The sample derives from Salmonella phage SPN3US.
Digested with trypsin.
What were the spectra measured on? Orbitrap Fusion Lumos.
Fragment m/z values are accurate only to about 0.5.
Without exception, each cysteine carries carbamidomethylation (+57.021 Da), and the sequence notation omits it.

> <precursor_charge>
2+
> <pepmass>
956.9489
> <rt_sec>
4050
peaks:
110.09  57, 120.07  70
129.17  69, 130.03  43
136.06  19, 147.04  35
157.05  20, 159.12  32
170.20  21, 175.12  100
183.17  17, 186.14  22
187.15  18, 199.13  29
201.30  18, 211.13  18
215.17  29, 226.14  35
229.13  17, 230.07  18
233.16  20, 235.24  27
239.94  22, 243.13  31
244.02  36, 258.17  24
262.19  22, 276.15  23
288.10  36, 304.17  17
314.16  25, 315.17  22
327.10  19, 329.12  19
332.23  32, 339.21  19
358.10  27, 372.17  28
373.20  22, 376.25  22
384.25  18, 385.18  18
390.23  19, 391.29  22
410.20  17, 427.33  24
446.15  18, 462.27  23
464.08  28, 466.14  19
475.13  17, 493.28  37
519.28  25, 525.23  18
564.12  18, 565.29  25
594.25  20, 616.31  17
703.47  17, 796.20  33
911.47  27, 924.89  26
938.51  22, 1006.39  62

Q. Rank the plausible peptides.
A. DSFNKWEPIGGYGWEK (confident)

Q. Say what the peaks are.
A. 147.04 is y1; 276.15 is y2; 462.27 is y3; 519.28 is y4; 796.20 is y7; 1006.39 is y9; 464.08 is b4; 175.12 is a2; 564.12 is a5; 446.15 is b4-H2O or y8-H2O(2+); 120.07 is immonium F; 136.06 is immonium Y; 159.12 is immonium W

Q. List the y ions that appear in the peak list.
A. y1, y2, y3, y4, y7 and y9.

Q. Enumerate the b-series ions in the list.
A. b4.